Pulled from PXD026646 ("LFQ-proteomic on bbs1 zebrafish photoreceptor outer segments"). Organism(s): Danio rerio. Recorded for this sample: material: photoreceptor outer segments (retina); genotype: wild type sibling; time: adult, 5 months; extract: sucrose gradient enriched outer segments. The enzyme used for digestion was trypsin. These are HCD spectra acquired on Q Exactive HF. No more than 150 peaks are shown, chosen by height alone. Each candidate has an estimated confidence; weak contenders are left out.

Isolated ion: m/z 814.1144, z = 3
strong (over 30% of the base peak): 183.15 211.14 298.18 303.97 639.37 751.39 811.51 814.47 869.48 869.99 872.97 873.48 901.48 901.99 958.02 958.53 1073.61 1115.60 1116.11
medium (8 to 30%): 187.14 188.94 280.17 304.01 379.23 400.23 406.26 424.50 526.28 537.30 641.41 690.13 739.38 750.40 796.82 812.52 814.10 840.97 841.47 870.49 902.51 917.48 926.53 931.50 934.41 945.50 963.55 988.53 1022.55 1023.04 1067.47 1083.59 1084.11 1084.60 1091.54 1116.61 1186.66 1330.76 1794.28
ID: PLSVELGPGIM(+15.99)GSIFDGIQRPLK 99%
Molecular formula: C110H182N28O32S; Explained intensity: 67%; Bond coverage: 12 of 22; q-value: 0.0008
Fragment annotation: a2 (183.15), b2 (211.14), b3-H2O (280.17), b3 (298.18), b4-H2O (379.23), y7^2 (406.26), b5 (526.28), y9^2 (537.30), b6 (639.37), y5 (641.41), y7 (811.51), y7 M+1 (812.52), y16-CH4SO^2 (840.97), y16-CH4SO^2 M+1 (841.47), y17-CH4SO^2 (869.48), y17-CH4SO^2 M+1 (869.99), y17-CH4SO^2 M+2 (870.49), y16^2 (872.97), y17^2 (901.48), y17^2 M+1 (901.99), y8 (926.53), y18^2 (958.02), y18^2 M+1 (958.53), b10 (963.55), y19^2 (1022.55), y19^2 M+1 (1023.04), y9 (1073.61), y21-CH4SO^2 (1083.59), y21-CH4SO^2 M+1 (1084.11), y21^2 (1115.60), y21^2 M+1 (1116.11), y21^2 M+2 (1116.61), y12 (1330.76)